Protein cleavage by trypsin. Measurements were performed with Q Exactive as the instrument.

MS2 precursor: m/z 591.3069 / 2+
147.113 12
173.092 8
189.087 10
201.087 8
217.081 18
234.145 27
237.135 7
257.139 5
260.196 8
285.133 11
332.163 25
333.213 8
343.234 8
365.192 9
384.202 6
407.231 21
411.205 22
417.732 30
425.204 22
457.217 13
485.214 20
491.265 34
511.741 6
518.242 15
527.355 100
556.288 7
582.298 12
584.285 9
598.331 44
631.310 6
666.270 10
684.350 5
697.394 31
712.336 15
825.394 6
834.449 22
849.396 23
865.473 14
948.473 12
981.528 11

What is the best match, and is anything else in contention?
AEFHVGAHVSK [0.99]

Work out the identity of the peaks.
y1+	147.113
a2+	173.092
b2+	201.087
y2+	234.145
int HV	237.135
int FH-CO	257.139
int FH	285.133
y3+	333.213
int HVGA	365.192
int FHV	384.202
y8++	417.732
b8++	425.204
a4+	457.217
b4+	485.214
y9++	491.265
a5+	556.288
precursor-H2O++	582.298
b5+	584.285
y6+	598.331
a7+	684.350
y7+	697.394
b7+	712.336
y8+	834.449
b8+	849.396
b9+	948.473
y9+	981.528

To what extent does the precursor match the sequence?
Error +0.3 ppm vs. calculated m/z 591.3067.

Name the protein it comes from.
Cleavage and polyadenylation specificity factor subunit 1 (CPSF160, Q9FGR0), residues 1306 to 1316; number of other genes with the same peptide: 3.

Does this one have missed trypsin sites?
Count: 0.